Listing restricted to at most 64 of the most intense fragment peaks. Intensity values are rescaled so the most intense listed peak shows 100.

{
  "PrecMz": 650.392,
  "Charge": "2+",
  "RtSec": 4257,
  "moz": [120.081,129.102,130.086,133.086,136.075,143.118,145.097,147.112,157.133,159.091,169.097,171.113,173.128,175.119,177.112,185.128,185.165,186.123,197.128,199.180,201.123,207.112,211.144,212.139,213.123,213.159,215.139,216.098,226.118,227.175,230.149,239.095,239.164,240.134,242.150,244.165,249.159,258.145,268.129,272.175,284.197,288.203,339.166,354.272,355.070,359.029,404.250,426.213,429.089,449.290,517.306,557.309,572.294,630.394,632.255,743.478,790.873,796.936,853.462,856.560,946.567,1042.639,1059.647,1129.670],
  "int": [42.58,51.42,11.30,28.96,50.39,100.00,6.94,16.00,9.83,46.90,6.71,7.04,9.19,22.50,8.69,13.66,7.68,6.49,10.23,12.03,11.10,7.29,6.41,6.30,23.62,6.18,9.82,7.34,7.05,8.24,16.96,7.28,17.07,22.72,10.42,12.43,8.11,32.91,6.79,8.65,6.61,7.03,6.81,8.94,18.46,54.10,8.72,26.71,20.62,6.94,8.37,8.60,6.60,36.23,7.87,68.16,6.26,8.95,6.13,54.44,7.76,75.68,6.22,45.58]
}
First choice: [+57.0215]-LSWLLLQTLR
ID confidence: more likely than not, 80%
Other candidates: none
Measured neutral mass: 1298.769 Da
Assignments: 143.118: a1 | 159.091: imm. W | 171.113: b1 | 175.119: y1 | 197.128: internal-TL-H2O | 199.180: internal-LL-CO | 215.139: internal-TL | 227.175: internal-LL | 230.149: a2 | 240.134: b2-H2O | 242.150: internal-LQ | 258.145: b2 | 288.203: y2 | 426.213: b3-H2O | 517.306: y4 | 557.309: b4 | 630.394: y5 | 743.478: y6 | 856.560: y7 | 1042.639: y8 | 1129.670: y9

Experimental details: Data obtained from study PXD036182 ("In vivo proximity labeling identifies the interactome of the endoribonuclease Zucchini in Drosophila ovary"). Taxon: Drosophila melanogaster. Sample conditions: material: ovary; genotype: transgenic Zucchini-TurboID; treatment: bait: Zucchini-TurboID; extract: streptavidin-enriched biotinylated peptides. Protein digestion was performed with trypsin. Instrument: Orbitrap Eclipse, HCD.